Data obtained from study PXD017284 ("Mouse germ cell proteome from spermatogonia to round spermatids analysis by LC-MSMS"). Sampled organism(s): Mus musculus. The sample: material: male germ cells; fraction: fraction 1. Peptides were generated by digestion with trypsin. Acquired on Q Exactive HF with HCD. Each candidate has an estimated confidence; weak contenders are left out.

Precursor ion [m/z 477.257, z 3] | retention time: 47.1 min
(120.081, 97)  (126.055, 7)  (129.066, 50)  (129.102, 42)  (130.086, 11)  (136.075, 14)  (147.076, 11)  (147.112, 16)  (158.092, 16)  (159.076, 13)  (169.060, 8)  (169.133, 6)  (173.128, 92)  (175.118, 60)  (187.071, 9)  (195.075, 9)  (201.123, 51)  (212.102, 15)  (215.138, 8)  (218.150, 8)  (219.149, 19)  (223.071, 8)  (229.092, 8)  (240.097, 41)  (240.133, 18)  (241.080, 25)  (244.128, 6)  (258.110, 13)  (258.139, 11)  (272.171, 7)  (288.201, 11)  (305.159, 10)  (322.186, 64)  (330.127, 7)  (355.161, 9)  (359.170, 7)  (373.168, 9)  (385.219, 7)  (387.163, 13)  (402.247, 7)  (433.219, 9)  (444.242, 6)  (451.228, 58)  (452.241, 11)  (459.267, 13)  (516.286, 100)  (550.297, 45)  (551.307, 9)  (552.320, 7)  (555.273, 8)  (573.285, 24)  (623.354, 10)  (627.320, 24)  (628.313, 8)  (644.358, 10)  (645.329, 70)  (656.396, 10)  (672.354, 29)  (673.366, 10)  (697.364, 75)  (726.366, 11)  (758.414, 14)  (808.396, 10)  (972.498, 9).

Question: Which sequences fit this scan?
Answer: SLEKDVLEGGNLR (prob. 99%)

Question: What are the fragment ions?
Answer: 158.092 y1-NH3, 173.128 a2, 175.118 y1, 201.123 b2, 229.092 internal GGN, 288.201 y2, 355.161 internal EKD-H2O, 373.168 internal EKD, 385.219 y3-NH3, 402.247 y3, 459.267 y4, 516.286 y5, 555.273 b5-H2O, 573.285 b5, 627.320 y6-H2O, 644.358 a6, 645.329 y6, 672.354 b6, 758.414 y7, 972.498 y9

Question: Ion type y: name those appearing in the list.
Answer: y1, y2, y3, y4, y5, y6, y7 and y9.

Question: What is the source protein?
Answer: Sterile alpha motif domain containing 4B (Samd4b, G5E8A7), residues 365 to 377.

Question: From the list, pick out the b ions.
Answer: b2, b5 and b6.